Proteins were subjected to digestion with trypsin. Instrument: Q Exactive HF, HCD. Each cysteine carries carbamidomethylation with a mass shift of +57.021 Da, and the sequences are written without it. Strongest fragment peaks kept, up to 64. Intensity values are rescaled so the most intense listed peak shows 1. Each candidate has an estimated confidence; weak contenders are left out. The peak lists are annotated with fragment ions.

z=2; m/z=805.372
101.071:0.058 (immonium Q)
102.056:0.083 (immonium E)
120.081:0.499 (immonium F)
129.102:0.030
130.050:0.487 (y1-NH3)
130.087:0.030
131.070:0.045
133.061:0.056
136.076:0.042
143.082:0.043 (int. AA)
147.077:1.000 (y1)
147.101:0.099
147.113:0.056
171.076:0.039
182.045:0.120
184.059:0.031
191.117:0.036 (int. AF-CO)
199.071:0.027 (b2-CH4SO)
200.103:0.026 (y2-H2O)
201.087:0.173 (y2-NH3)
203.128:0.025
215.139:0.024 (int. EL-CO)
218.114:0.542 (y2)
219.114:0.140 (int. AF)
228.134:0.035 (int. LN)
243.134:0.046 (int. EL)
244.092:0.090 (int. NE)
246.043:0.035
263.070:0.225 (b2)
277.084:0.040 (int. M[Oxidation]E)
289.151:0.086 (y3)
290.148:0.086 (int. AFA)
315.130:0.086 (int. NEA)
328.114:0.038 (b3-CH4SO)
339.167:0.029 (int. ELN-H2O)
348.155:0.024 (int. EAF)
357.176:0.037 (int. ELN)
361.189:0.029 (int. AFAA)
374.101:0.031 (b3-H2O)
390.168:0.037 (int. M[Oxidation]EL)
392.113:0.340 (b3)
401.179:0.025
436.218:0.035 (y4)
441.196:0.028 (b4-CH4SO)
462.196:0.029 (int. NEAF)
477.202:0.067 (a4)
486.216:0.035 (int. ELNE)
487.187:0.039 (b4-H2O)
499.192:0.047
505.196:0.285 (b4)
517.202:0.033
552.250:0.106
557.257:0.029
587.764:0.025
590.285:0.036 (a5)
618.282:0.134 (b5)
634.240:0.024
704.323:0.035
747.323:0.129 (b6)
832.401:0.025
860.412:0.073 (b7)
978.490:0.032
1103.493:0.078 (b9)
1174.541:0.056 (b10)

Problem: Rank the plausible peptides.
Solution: DM[Oxidation]ELIELNEAFAAQ
Certainty: very strong

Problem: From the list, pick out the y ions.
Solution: y1, y2, y3 and y4.